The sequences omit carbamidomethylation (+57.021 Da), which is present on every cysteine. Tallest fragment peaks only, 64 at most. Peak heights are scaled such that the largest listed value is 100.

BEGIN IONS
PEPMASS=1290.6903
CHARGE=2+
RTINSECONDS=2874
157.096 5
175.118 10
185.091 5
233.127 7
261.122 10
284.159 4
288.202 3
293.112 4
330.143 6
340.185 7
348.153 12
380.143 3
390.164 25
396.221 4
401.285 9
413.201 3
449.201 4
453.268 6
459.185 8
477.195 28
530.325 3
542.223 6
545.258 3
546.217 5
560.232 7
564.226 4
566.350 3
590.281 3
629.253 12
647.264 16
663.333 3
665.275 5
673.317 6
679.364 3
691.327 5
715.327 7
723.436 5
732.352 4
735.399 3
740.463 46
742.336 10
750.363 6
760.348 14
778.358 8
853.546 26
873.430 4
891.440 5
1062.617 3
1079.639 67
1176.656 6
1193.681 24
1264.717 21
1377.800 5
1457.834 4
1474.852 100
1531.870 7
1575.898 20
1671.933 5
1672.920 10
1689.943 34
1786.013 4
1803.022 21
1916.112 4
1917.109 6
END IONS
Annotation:
  175.118 y1
  288.202 y2
  401.285 y3
  530.325 y4
  740.463 y6
  853.546 y7
  1079.639 y9
  1193.681 y10
  1264.717 y11
  1377.800 y12
  1474.852 y13
  1575.898 y14
  1689.943 y15
  1803.022 y16
  1916.112 y17
  185.091 b2
  348.153 b3
  477.195 b4
  564.226 b5
  665.275 b6
  778.358 b7
  891.440 b8
  723.436 y6-NH3
  1062.617 y9-NH3
  1176.656 y10-NH3
  1457.834 y13-NH3
  1671.933 y15-H2O
  1672.920 y15-NH3
  1786.013 y16-NH3
  330.143 b3-H2O
  459.185 b4-H2O
  546.217 b5-H2O
  647.264 b6-H2O
  760.348 b7-H2O
  873.430 b8-H2O
  157.096 a2
  449.201 a4
  750.363 a7
  233.127 int PY-CO
  261.122 int PY
  293.112 int YE
  340.185 int PEL
  380.143 int YES
  390.164 int PYE
  396.221 int PIAN
  453.268 int ELPL
  566.350 int PLEII
  679.364 int PELPLE
  691.327 int PYESTL
  1917.109 y17 M+1
Match: SPYESTLLNTPIANPELPLEIIR
P(correct): 0.99
Next best: n/a
Mods: none
Molecular formula: C117H190N28O37
Calculated monoisotopic mass: 2579.3847 Da
Precursor mass error: -7.2 ppm
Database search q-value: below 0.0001
From protein: Nickel-dependent hydrogenase, large subunit (Fjoh_3907, A5FD05)
Taxon: Flavobacterium johnsoniae
Observed mass: 2579.366 Da
Residues whose order the peaks leave open: S1-P2, P15-E16, P18-L19

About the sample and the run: The sample originates from Flavobacterium johnsoniae UW101. Experimental condition: strain: UW101; material: soluble fraction; extract: SDS-PAGE gel bands, trypsin digest. Cleaved with trypsin. Spectra from Orbitrap Fusion Lumos.